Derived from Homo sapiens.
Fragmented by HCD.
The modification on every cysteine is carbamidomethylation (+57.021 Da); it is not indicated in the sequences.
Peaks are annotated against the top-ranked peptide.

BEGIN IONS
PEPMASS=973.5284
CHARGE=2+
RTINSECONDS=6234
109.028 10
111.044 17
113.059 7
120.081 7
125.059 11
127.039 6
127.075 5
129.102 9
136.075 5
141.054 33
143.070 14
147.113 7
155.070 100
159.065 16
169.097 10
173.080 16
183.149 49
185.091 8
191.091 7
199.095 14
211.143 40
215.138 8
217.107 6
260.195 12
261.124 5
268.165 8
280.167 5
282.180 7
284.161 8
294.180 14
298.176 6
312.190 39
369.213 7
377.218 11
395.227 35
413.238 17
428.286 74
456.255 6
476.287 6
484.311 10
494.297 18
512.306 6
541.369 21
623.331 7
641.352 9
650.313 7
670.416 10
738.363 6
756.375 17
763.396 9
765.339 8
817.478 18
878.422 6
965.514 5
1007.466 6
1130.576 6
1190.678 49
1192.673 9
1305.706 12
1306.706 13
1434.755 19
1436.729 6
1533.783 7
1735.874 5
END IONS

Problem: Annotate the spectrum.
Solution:
120.081 imm F
129.102 y1-H2O
136.075 imm Y
147.113 y1
169.097 PA internal
183.149 a2
211.143 b2
215.138 LT internal
260.195 y2
261.124 PY internal
282.180 LPA internal
294.180 b3-H2O
312.190 b3
395.227 b4-H2O
413.238 b4
428.286 y4
484.311 a5
494.297 b5-H2O
512.306 b5
541.369 y5
641.352 b6
650.313 PYLFE internal
670.416 y6
738.363 b7-H2O
756.375 b7
763.396 PYLFEL internal
817.478 y7
1190.678 y10
1305.706 y11
1306.706 y11 isotope
1434.755 y12

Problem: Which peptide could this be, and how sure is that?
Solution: PLTTVEDPYLFELPALK
Reliability: 99%